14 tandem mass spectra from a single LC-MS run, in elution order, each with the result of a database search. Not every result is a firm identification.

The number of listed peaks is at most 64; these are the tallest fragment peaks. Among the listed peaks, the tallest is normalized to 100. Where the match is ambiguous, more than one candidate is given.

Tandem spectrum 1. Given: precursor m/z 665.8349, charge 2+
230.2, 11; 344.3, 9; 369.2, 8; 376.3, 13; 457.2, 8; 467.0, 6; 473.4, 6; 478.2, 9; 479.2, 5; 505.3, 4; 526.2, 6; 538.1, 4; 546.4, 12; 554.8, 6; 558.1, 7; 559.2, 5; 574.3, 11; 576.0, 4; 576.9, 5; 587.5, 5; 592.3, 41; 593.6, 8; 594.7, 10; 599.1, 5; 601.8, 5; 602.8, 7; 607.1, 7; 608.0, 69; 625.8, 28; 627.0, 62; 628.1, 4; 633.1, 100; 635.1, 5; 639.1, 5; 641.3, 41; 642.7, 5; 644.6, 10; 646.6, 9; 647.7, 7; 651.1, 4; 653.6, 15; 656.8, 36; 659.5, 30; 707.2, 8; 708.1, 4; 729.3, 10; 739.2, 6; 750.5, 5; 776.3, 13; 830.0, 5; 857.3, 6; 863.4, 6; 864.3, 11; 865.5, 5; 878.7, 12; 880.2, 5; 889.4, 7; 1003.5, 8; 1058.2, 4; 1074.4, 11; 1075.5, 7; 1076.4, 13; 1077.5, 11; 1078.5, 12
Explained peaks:
376.3: y1+
505.3: y2+
592.3: y3+
344.3: b1+
457.2: b2+
739.2: b4+
574.3: y3-H2O+
776.3: y5-H3PO4+
889.4: y6-H3PO4+
526.2: b3-H3PO4+
641.3: b4-H3PO4+
656.8: precursor-H2O++
Peptide call: [TMT6plex]-NLS[Phospho]DSEK[TMT6plex] 0.98
Theoretical neutral mass: 1329.6583 Da
Precursor error: -2.3 ppm
Backbone bonds with an ion: 5 of 6

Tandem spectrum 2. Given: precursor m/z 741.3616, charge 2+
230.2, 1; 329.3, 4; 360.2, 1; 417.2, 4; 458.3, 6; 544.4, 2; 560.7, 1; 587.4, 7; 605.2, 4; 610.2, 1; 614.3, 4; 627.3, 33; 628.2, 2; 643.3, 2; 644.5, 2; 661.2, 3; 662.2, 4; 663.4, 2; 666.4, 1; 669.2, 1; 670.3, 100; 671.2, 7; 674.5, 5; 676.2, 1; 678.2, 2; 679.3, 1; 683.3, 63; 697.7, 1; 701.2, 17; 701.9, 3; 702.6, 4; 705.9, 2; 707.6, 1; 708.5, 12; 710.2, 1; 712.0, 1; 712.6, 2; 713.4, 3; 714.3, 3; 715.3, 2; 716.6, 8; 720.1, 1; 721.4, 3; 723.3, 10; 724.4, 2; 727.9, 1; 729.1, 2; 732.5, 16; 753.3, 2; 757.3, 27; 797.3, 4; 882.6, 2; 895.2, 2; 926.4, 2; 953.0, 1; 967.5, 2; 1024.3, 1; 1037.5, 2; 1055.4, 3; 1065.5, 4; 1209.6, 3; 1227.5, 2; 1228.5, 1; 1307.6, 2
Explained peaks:
360.2: y3+
417.2: y4+
627.3: y6+
714.3: y7+
895.2: y8+
329.3: b1+
458.3: b2+
587.4: b3+
1065.5: b7+
1307.6: b10+
797.3: y8-H3PO4+
926.4: y9-H3PO4+
1055.4: y10-H3PO4+
670.3: b4-H3PO4+
757.3: b5-H3PO4+
967.5: b7-H3PO4+
1209.6: b10-H3PO4+
732.5: precursor-H2O++
628.2: y6+ isotope
671.2: b4-H3PO4+ isotope
715.3: y7+ isotope
Peptide call: [TMT6plex]-VEET[Phospho]SPLGNAR 0.55; [TMT6plex]-VEETS[Phospho]PLGNAR 0.45
Same sequence; the site is what is uncertain.

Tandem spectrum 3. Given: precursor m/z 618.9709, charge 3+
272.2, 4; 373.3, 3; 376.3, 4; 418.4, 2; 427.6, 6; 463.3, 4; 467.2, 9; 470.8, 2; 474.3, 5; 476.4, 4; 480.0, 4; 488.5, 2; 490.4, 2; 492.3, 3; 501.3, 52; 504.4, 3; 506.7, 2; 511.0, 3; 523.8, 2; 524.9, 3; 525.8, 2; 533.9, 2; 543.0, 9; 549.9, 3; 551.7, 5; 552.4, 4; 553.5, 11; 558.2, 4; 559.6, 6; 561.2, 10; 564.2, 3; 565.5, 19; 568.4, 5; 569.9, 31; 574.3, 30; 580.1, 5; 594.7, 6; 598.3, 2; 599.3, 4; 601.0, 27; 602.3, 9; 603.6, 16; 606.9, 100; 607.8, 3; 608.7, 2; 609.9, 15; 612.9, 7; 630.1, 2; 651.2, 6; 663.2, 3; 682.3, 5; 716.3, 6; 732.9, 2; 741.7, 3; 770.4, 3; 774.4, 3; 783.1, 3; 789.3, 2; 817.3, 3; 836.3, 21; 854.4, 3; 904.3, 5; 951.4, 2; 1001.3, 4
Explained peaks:
272.2: y2+
373.3: y3+
474.3: y4+
603.6: y5+
716.3: y6+
817.3: y7+
599.3: b3+
854.4: b6+
951.4: b7+
569.9: b9++
543.0: y10-H2O++
598.3: b4-H3PO4+
836.3: b6-H2O+
467.2: b7-H2O++
561.2: b9-H2O++
501.3: y9++ or b3-H3PO4+
Peptide call: [TMT6plex]-STT[Phospho]PGTPSTIETTPR 0.80; [TMT6plex]-ST[Phospho]TPGTPSTIETTPR 0.05; [TMT6plex]-S[Phospho]TTPGTPSTIETTPR 0.05
Same sequence; the site is what is uncertain.

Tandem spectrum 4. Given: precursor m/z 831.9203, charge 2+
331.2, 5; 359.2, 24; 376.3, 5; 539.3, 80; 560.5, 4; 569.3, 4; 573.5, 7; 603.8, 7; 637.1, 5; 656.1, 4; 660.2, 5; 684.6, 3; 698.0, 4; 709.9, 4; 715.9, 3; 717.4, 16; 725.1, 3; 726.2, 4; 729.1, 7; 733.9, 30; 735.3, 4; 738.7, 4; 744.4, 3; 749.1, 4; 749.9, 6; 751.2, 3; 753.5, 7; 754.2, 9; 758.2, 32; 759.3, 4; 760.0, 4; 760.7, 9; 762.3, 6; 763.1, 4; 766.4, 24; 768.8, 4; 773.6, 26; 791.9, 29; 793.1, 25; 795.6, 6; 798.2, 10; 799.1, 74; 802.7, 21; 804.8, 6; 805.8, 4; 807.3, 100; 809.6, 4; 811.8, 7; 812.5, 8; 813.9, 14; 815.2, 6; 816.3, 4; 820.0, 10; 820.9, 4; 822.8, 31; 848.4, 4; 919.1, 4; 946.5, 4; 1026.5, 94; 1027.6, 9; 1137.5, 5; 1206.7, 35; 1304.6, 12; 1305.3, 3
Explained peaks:
717.4: y9+
1026.5: y12+
1304.6: y14+
359.2: b1+
637.1: b3+
946.5: b6+
1206.7: y14-H3PO4+
603.8: y14-H3PO4++
539.3: b3-H3PO4+
735.3: b5-H3PO4+
815.2: b5-H2O+
848.4: b6-H3PO4+
331.2: a1+
822.8: precursor-H2O++
1027.6: y12+ isotope
Peptide call: [TMT6plex]-EPT[Phospho]PVLGSGAAAAGR 0.99
Theoretical neutral mass: 1661.8341 Da
Precursor error: -4.8 ppm
Backbone bonds with an ion: 3 of 14

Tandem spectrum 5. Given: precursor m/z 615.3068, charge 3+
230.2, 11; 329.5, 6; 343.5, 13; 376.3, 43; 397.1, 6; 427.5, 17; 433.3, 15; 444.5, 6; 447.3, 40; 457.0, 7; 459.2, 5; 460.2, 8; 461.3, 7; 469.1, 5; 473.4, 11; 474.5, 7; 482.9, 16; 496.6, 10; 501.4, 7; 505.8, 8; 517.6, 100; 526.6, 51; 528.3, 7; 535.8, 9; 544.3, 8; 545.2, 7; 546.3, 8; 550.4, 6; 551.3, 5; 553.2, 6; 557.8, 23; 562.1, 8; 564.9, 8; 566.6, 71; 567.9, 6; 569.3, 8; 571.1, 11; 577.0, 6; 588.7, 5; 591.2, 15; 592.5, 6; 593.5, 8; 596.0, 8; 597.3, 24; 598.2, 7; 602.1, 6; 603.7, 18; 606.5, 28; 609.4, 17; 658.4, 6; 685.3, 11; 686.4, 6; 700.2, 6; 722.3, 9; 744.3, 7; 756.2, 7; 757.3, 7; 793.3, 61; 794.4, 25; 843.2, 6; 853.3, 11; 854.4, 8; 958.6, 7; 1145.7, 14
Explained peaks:
460.2: y4+
685.3: y6+
343.5: y6++
853.3: y8+
427.5: y8++
526.6: y10++
562.1: y11++
397.1: b1+
722.3: b4+
793.3: b5+
496.6: b7++
591.2: b3-H2O+
447.3: b7-H3PO4++
535.8: b8-H2O++
686.4: y6+ isotope
794.4: b5+ isotope
Peptide call: [TMT6plex]-S[Phospho]PDLAPTPAPQSTPR 0.95
Theoretical neutral mass: 1842.9080 Da
Precursor error: -5.1 ppm
Backbone bonds with an ion: 6 of 14

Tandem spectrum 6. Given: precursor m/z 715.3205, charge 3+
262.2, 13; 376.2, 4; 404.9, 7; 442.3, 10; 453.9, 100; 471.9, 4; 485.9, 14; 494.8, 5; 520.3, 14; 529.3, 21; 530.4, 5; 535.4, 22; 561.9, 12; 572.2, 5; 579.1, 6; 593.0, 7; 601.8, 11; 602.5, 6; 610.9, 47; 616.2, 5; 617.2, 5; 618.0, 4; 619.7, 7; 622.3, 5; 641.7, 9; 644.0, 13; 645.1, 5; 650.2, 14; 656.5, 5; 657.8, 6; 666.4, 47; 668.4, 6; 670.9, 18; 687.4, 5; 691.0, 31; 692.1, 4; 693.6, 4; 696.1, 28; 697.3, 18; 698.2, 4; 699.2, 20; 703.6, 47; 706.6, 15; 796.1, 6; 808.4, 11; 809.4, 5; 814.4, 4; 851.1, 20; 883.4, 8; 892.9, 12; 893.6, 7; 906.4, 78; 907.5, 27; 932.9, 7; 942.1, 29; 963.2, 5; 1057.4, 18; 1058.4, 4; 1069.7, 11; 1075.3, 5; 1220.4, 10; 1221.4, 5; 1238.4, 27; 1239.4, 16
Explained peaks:
262.2: y2+
529.3: y5+
696.1: y6+
906.4: y8+
453.9: y8++
535.4: y9++
622.3: y11++
814.4: b6+
1075.3: b9+
1238.4: b10+
668.4: b11++
942.1: b16++
404.9: y8-H3PO4++
572.2: b4-H3PO4+
1057.4: b9-H2O+
1220.4: b10-H2O+
610.9: b10-H2O++
932.9: b16-H2O++
376.2: a2+
808.4: y8-H3PO4+ or b13++
883.4: b15-H2O++ or b7-H2O+
530.4: y5+ isotope
907.5: y8+ isotope
1221.4: b10-H2O+ isotope
1239.4: b10+ isotope
Peptide call: [TMT6plex]-SSS[Phospho]VGSSSSYPIS[Phospho]PAVSR 0.35; [TMT6plex]-SS[Phospho]SVGSSSSYPIS[Phospho]PAVSR 0.35; [TMT6plex]-S[Phospho]SSVGSSSSYPIS[Phospho]PAVSR 0.15; [TMT6plex]-SSSVGS[Phospho]SSSYPIS[Phospho]PAVSR 0.10
Same sequence; the site is what is uncertain.

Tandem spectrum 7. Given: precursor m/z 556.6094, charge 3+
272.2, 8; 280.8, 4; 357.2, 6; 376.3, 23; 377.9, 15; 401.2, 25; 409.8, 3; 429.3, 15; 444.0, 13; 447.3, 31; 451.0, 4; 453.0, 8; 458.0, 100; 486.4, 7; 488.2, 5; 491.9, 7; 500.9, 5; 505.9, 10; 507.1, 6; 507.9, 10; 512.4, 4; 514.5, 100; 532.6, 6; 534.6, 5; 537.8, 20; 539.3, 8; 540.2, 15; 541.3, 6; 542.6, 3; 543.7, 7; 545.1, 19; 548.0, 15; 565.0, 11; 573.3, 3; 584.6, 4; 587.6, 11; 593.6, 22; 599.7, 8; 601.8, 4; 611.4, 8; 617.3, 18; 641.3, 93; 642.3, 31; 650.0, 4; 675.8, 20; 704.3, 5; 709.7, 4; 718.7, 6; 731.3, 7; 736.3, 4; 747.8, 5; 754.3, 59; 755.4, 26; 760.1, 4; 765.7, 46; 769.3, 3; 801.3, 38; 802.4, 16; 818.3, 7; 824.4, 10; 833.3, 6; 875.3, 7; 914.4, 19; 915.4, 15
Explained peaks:
540.2: y4+
641.3: y5+
754.3: y6+
377.9: y6++
548.0: y9++
573.3: b3+
801.3: b5+
401.2: b5++
914.4: b6+
514.5: b7++
565.0: b8++
736.3: y6-H2O+
539.3: y9-H2O++
458.0: b6++ or b2+
541.3: y4+ isotope
642.3: y5+ isotope
755.4: y6+ isotope
802.4: b5+ isotope
915.4: b6+ isotope
Peptide call: [TMT6plex]-DIDNNLITST[Phospho]PR 0.60; [TMT6plex]-DIDNNLITS[Phospho]TPR 0.35
Same sequence; the site is what is uncertain.

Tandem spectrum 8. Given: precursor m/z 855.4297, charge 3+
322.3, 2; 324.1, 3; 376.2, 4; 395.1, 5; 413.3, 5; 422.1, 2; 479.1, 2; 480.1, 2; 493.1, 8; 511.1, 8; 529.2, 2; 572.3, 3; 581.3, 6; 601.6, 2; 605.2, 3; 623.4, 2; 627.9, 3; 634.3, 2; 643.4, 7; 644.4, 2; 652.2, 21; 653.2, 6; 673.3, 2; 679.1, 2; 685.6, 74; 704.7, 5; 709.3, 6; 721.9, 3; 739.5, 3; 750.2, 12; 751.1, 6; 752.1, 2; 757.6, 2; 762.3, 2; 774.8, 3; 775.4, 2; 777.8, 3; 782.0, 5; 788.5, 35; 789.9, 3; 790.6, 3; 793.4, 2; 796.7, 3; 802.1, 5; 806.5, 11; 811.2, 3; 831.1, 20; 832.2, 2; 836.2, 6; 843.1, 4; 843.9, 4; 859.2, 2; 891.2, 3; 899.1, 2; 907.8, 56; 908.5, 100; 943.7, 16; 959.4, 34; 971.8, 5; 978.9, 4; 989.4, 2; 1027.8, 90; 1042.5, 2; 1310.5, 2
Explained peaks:
376.2: y1+
572.3: y3+
788.5: y10++
907.8: y13++
943.7: y14++
1027.8: y16++
685.6: y16+++
511.1: b4+
750.2: b7+
989.4: b10+
627.9: b13++
739.5: y10-H3PO4++
413.3: b4-H3PO4+
493.1: b4-H2O+
581.3: b6-H3PO4+
652.2: b7-H3PO4+
653.2: b7-H3PO4+ isotope
751.1: b7+ isotope
Peptide call: [Acetyl]-S[Phospho]ETAPAAPAAPAPAEK[TMT6plex]T[Phospho]PVK[TMT6plex] 0.85; [Acetyl]-SET[Phospho]APAAPAAPAPAEK[TMT6plex]T[Phospho]PVK[TMT6plex] 0.10
Same sequence; the site is what is uncertain.
Theoretical neutral mass: 2563.2742 Da
Precursor error: -2.7 ppm
Backbone bonds with an ion: 7 of 19

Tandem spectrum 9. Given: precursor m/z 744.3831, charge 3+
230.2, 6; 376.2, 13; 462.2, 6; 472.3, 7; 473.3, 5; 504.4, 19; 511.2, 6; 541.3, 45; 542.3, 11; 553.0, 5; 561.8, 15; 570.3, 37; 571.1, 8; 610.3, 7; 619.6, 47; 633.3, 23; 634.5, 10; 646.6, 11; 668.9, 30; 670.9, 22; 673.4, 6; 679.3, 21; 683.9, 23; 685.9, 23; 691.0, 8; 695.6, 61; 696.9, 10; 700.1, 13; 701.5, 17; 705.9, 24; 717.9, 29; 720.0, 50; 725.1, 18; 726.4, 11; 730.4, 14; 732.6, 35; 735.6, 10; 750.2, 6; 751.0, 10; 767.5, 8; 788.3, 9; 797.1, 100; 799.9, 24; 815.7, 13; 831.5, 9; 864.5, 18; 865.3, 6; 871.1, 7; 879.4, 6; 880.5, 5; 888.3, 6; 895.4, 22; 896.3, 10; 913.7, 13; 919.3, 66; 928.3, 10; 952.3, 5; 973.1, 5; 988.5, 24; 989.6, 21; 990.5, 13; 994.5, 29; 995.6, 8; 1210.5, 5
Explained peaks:
376.2: y1+
504.4: y2+
633.3: y3+
732.6: y4+
895.4: y5+
994.5: y6+
1210.5: y8+
683.9: y9++
797.1: y11++
472.3: b2+
511.2: b6++
561.8: b7++
619.6: b8++
668.9: b9++
750.2: b10++
799.9: b11++
864.5: b12++
928.3: b13++
831.5: y12-H3PO4++
541.3: b3-H3PO4+
767.5: b5-H3PO4+
462.2: b6-H3PO4++
570.3: b8-H3PO4++
610.3: b8-H2O++
701.5: b10-H3PO4++
815.7: b12-H3PO4++
879.4: b13-H3PO4++
919.3: b13-H2O++
542.3: b3-H3PO4+ isotope
634.5: y3+ isotope
896.3: y5+ isotope
995.6: y6+ isotope
Peptide call: [TMT6plex]-IES[Phospho]PERTDVYVEQK[TMT6plex] 0.99
Theoretical neutral mass: 2230.1288 Da
Precursor error: -0.6 ppm
Backbone bonds with an ion: 11 of 13

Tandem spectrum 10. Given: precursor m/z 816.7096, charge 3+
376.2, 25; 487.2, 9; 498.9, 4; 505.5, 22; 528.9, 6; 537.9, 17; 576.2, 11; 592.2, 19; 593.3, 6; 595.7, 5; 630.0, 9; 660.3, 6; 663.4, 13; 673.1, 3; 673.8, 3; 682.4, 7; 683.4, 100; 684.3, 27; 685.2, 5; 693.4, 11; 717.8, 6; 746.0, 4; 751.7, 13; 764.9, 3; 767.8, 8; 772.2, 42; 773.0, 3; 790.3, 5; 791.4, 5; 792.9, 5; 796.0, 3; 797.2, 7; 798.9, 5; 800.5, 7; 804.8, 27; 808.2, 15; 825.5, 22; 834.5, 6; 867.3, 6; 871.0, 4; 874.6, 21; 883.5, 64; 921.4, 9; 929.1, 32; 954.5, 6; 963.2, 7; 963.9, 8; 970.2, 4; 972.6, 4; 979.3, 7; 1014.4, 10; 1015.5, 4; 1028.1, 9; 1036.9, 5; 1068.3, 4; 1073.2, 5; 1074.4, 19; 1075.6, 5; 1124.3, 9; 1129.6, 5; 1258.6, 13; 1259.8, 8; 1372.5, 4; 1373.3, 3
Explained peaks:
376.2: y1+
505.5: y2+
592.2: y3+
693.4: y4+
595.7: y8++
660.3: y9++
717.8: y10++
883.5: y13++
1074.4: y17++
487.2: b3+
683.4: b5+
867.3: b7+
1014.4: b8+
1129.6: b9+
1258.6: b10+
630.0: b10++
929.1: b15++
1036.9: b17++
790.3: y5-H2O+
834.5: y13-H3PO4++
772.2: b13-H3PO4++
1028.1: b17-H2O++
593.3: y3+ isotope
684.3: b5+ isotope
1015.5: b8+ isotope
1259.8: b10+ isotope
Peptide call: [TMT6plex]-AADPVPSFDESS[Phospho]QDTSEK[TMT6plex] 0.70; [TMT6plex]-AADPVPSFDES[Phospho]SQDTSEK[TMT6plex] 0.25
Same sequence; the site is what is uncertain.

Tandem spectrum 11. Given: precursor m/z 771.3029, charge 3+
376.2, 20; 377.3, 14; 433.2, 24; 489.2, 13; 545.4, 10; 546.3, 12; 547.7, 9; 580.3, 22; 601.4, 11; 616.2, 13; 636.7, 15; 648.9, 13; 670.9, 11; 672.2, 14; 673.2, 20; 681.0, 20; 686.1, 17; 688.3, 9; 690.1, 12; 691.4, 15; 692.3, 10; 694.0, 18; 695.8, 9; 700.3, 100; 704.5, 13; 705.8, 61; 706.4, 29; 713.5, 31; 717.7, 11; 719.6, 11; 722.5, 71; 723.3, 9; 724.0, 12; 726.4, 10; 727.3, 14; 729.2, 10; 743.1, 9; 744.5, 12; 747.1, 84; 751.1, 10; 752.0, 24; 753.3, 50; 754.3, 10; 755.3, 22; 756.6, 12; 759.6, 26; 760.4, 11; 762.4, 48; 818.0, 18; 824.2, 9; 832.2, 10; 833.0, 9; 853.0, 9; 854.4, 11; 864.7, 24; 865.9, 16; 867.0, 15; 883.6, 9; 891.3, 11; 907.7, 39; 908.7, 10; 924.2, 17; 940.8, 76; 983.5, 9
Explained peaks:
376.2: y3+
433.2: y4+
580.3: y5+
824.2: y7+
940.8: b13++
547.7: b8-H3PO4++
695.8: b10-H3PO4++
753.3: b11-H3PO4++
818.0: b12-H3PO4++
Peptide call: [TMT6plex]-FPTDYAS[Phospho]TS[Phospho]EDEFGSNR 0.55; [TMT6plex]-FPTDYAS[Phospho]T[Phospho]SEDEFGSNR 0.15; [TMT6plex]-FPTDYAST[Phospho]S[Phospho]EDEFGSNR 0.05; something unlisted 0.25
Same sequence; the site is what is uncertain.

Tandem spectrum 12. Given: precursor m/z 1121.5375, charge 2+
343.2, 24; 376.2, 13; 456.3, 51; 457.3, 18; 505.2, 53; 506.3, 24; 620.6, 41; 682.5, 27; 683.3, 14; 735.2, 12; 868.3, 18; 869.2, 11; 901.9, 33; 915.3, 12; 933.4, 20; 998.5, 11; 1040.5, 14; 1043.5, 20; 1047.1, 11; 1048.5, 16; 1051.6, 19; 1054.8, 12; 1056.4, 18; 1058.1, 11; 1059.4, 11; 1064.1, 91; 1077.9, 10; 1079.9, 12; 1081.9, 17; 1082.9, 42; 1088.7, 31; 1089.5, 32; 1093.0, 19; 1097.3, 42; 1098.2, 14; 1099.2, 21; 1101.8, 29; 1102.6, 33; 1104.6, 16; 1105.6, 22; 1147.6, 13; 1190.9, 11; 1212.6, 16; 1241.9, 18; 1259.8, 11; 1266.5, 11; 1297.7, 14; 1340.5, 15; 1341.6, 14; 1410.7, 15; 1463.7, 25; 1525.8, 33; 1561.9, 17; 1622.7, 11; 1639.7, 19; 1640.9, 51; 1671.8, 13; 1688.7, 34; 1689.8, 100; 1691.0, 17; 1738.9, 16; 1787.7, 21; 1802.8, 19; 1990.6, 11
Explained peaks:
376.2: y1+
505.2: y2+
620.6: y3+
735.2: y4+
1689.8: y12+
343.2: b1+
456.3: b2+
682.5: b4+
868.3: b6+
1340.5: b10+
1622.7: b12+
933.4: y6-H3PO4+
1147.6: y8-H3PO4+
1688.7: y13-H3PO4+
901.9: y14-H3PO4++
1639.7: b13-H3PO4+
457.3: b2+ isotope
683.3: b4+ isotope
869.2: b6+ isotope
1341.6: b10+ isotope
Peptide call: [TMT6plex]-LLPEGEETLES[Phospho]DDEK[TMT6plex] 0.95
Theoretical neutral mass: 2241.0707 Da
Precursor error: -4.6 ppm
Backbone bonds with an ion: 10 of 14

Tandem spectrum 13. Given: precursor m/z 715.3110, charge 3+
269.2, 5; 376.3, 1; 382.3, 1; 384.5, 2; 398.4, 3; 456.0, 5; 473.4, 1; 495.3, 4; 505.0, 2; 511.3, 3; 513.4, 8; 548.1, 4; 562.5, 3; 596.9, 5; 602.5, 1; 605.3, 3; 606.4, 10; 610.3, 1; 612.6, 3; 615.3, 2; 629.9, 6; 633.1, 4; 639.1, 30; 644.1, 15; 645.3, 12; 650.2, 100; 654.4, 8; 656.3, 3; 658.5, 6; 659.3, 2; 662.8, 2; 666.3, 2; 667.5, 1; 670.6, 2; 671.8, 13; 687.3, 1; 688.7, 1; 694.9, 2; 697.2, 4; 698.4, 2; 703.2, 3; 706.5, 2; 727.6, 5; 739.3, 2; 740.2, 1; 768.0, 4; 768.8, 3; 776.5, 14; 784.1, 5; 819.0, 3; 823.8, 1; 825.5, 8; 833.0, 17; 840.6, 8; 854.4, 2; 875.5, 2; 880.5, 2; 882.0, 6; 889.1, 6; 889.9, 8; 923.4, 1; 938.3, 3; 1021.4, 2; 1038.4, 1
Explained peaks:
269.2: y2+
495.3: y4+
825.5: b11++
882.0: b12++
938.3: b13++
671.8: b14+++
923.4: y8-H3PO4+
658.5: b4-H3PO4+
875.5: b5-H2O+
398.4: b5-H3PO4++
456.0: b6-H3PO4++
513.4: b7-H3PO4++
596.9: b8-H3PO4++
654.4: b9-H3PO4++
776.5: b11-H3PO4++
833.0: b12-H3PO4++
639.1: b14-H3PO4+++
659.3: b4-H3PO4+ isotope
Peptide call: [TMT6plex]-LVS[Phospho]FHDDS[Phospho]DEDLLHI 0.99
Theoretical neutral mass: 2142.9115 Da
Precursor error: -0.1 ppm
Backbone bonds with an ion: 4 of 14

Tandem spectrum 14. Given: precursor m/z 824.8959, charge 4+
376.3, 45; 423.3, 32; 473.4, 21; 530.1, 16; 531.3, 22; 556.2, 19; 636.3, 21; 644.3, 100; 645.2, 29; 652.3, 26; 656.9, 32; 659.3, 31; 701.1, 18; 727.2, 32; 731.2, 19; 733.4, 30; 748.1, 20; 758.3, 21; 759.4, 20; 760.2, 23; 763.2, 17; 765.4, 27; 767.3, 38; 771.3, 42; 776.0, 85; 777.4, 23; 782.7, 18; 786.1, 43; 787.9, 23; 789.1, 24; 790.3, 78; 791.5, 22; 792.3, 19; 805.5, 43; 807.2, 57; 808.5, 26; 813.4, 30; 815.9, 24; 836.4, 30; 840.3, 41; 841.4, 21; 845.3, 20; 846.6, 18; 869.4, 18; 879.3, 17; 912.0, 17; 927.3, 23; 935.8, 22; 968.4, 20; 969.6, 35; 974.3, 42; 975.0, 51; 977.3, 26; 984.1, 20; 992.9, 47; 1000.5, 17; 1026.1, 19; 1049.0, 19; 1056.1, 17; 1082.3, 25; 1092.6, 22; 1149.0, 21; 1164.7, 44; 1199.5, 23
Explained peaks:
376.3: y3+
733.4: y4+
790.3: y5+
879.3: y13++
935.8: y14++
992.9: y15++
1164.7: y18++
531.3: b3+
644.3: b4+
840.3: b6+
969.6: b7+
1199.5: b9+
771.3: b12++
912.0: b14++
1026.1: b16++
805.5: b13-H3PO4++
1000.5: y7-H2O+ or y16-H3PO4++
645.2: b4+ isotope
791.5: y5+ isotope
841.4: b6+ isotope
Peptide call: [TMT6plex]-DGELPVEDDIDLS[Phospho]DVELDDLGK[TMT6plex]DEL 0.90
Theoretical neutral mass: 3295.5526 Da
Precursor error: +0.6 ppm
Backbone bonds with an ion: 13 of 24

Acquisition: Source species: Homo sapiens. Conditions of this sample: strain: HEK293T; material: cells; extract: phosphopeptide enrichment (Fe-NTA); fraction: 3. Cleavage enzyme: trypsin. Which instrument and fragmentation? Orbitrap Fusion Lumos and CID. Fragment m/z values are accurate only to about 0.5.